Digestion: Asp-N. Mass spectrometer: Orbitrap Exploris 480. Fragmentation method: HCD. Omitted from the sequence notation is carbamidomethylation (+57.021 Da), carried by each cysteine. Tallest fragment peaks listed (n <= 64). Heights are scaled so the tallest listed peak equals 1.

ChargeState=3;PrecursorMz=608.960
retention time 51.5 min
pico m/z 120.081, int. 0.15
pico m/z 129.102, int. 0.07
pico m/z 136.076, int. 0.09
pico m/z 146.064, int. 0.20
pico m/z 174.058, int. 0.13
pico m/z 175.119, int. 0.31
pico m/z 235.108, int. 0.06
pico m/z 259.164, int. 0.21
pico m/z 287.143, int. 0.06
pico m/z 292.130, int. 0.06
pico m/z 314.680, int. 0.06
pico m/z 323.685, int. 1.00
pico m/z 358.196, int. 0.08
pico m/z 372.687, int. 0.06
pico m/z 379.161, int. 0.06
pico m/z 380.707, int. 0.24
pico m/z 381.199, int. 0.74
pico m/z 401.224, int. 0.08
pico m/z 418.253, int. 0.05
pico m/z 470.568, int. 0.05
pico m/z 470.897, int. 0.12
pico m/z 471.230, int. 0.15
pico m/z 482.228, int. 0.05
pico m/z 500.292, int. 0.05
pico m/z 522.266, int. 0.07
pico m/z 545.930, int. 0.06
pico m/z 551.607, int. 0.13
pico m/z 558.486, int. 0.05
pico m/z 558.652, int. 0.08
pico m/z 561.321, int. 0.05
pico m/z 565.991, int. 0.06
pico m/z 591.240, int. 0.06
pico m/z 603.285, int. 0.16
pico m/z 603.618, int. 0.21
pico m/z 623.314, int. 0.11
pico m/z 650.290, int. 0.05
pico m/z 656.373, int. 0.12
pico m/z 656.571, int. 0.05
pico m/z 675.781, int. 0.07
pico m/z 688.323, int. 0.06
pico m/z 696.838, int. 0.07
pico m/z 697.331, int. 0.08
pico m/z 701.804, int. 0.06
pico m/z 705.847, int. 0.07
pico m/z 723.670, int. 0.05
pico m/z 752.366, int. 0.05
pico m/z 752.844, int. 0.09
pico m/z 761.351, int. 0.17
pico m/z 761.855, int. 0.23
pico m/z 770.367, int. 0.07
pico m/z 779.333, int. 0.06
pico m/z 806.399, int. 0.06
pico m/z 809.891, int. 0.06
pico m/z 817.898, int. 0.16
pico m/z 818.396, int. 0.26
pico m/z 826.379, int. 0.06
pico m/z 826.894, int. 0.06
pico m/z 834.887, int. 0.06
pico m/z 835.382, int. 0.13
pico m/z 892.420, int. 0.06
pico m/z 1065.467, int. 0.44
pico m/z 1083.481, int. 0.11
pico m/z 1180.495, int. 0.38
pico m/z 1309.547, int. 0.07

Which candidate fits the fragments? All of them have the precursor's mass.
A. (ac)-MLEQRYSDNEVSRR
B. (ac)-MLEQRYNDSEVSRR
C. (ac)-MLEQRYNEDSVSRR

The answer is A, (ac)-MLEQRYSDNEVSRR. Matches (b and y ions) = 8 for A, 6 for B and 5 for C.

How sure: 0.99
Peak identities:
136.076: immonium Y
146.064: a1
174.058: b1
175.119: y1
259.164: y4(2+)
287.143: b2
314.680: y5-H2O(2+)
323.685: y5(2+)
380.707: y6(2+)
401.224: y3-NH3
418.253: y3
470.568: y11(3+)
500.292: y4-NH3
603.285: p-NH3(3+)
603.618: p-NH3(3+) 13C
696.838: y11-NH3(2+)
761.351: y12-NH3(2+)
761.855: y12-NH3(2+) 13C
817.898: y13-NH3(2+)
818.396: y13-NH3(2+) 13C
1065.467: b8